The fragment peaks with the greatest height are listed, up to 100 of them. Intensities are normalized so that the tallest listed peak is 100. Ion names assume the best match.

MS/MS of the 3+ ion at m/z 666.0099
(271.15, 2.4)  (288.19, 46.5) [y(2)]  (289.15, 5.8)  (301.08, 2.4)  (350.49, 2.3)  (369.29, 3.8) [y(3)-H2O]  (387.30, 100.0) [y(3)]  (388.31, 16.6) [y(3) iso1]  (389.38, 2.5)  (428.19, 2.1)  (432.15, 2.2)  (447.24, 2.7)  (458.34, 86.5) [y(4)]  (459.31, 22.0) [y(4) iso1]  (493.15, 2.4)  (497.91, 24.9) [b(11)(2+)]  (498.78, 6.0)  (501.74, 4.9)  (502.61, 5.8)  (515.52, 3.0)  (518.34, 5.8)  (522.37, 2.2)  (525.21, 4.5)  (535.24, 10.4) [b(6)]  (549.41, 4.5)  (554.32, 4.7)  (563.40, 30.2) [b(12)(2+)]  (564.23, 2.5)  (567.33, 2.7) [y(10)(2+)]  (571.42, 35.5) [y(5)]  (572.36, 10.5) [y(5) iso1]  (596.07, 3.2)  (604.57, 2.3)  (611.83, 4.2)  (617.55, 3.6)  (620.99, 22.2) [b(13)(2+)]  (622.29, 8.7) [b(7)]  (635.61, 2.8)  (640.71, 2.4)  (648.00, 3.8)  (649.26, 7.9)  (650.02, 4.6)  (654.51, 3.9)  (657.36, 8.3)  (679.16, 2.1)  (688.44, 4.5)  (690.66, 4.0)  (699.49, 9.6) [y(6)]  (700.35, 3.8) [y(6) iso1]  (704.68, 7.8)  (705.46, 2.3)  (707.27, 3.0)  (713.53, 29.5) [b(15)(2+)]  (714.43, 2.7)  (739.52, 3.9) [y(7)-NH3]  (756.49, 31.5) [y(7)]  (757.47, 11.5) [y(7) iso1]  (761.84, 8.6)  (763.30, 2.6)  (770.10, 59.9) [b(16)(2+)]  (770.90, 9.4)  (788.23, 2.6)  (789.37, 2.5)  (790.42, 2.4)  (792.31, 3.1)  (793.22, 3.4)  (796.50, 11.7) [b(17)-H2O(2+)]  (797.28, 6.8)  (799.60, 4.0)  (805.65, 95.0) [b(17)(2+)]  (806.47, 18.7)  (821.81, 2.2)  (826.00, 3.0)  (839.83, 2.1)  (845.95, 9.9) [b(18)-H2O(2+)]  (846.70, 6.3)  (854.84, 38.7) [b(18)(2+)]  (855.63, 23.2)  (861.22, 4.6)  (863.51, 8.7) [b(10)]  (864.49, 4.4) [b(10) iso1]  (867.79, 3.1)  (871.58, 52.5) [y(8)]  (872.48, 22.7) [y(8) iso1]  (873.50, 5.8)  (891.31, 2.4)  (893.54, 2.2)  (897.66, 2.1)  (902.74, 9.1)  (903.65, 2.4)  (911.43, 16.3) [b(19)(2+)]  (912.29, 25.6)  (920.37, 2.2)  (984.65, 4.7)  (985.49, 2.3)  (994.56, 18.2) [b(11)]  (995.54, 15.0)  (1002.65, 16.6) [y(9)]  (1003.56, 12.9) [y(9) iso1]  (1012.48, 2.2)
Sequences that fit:
1) AGAHVVSPSGMMDGQIAVIR: very high, 99%
Mods: none | Mass error: +2.4 ppm | Matched intensity: 73% | Order taken from the database: A1-V6, P8-G10

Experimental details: Species sampled: Cutibacterium granulosum DSM 20700. Digestion of the proteins employed trypsin. How were the spectra acquired? On Orbitrap Fusion Lumos, using CID. Fragment m/z values are accurate only to about 0.5.